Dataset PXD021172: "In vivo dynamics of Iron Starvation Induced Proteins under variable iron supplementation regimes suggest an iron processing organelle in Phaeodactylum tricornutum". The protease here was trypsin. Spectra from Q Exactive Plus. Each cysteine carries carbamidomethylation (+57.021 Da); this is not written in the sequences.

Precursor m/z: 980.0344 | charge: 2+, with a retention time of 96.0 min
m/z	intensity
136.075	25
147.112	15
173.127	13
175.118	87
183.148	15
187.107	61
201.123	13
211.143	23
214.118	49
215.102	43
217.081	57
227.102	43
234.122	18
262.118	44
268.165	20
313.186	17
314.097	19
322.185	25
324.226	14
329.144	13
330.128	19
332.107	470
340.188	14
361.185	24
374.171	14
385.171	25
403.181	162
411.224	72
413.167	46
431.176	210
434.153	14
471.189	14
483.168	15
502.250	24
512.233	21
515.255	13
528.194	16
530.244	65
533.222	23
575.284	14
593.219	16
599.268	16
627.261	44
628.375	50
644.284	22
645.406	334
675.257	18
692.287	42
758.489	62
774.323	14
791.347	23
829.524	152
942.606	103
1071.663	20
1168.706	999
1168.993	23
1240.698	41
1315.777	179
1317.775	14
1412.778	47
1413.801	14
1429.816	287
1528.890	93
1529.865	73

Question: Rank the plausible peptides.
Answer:
1. TDDVVNFPEIAIPLLFR - 99%

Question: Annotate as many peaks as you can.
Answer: {"1168.71": "y10", "332.11": "b3", "645.41": "y5", "1429.82": "y12", "431.18": "b4", "1315.78": "y11", "403.18": "a4", "829.52": "y7", "942.61": "y8", "1528.89": "y13", "175.12": "y1", "411.22": "internal PEIA", "530.24": "b5", "758.49": "y6", "187.11": "internal DV-CO", "217.08": "b2", "628.38": "y5-NH3", "214.12": "internal VN", "1412.78": "y12-NH3", "413.17": "b4-H2O", "262.12": "internal NF", "627.26": "b6-NH3", "215.10": "internal DV", "227.10": "internal PE", "322.19": "y2", "502.25": "a5", "361.19": "internal VNF", "791.35": "b7", "211.14": "internal IP", "644.28": "b6", "512.23": "b5-H2O", "1071.66": "y9", "330.13": "internal DDV", "314.10": "b3-H2O", "234.12": "internal NF-CO", "313.19": "internal VVN", "183.15": "internal IP-CO", "324.23": "internal IPL", "774.32": "b7-NH3", "340.19": "internal PEI", "374.17": "internal FPE"}

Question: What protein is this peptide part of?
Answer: SET domain-containing protein (PHATRDRAFT_bd1764, B7S4G9), residues 102 to 118 (not unique: other genes encoding it, 1).

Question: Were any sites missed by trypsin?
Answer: No, none.